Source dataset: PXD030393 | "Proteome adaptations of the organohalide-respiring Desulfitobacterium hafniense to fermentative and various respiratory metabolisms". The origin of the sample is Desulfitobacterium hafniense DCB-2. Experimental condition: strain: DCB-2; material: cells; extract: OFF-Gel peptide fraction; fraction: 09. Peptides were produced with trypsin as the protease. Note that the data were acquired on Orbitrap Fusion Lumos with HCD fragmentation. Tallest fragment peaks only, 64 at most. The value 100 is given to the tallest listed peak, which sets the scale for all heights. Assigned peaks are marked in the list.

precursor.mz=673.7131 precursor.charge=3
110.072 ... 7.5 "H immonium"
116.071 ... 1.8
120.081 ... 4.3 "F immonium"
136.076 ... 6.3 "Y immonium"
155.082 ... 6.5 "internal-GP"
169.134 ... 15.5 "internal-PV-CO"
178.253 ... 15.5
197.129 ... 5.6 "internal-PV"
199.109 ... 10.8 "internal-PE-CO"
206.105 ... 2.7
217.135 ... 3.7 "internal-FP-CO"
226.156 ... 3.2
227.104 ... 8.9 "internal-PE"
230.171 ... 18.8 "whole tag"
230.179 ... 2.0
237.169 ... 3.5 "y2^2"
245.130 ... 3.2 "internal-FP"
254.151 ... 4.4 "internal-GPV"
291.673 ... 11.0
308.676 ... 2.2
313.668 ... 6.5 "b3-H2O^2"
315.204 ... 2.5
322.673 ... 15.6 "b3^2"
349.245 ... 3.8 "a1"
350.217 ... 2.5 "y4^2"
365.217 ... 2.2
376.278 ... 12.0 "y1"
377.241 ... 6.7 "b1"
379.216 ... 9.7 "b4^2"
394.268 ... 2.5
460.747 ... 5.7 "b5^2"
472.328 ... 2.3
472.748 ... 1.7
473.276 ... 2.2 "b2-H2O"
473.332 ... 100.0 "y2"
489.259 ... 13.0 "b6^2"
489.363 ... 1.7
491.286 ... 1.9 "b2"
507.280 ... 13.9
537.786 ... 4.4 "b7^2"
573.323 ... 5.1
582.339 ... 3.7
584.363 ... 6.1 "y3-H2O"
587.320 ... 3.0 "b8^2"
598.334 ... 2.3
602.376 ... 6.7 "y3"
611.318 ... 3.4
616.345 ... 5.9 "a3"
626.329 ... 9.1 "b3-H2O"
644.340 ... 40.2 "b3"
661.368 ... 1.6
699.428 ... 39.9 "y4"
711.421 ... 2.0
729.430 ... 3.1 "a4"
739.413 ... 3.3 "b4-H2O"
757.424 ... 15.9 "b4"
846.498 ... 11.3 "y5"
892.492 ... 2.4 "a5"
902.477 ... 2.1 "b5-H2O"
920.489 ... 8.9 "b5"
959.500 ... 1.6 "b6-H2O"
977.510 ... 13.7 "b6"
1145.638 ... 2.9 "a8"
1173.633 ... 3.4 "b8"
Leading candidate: [+229.1629]-FNH[+15.9949]LYGPVFPEPK[+229.1629] [0.70]
Neutral mass: 2018.117 Da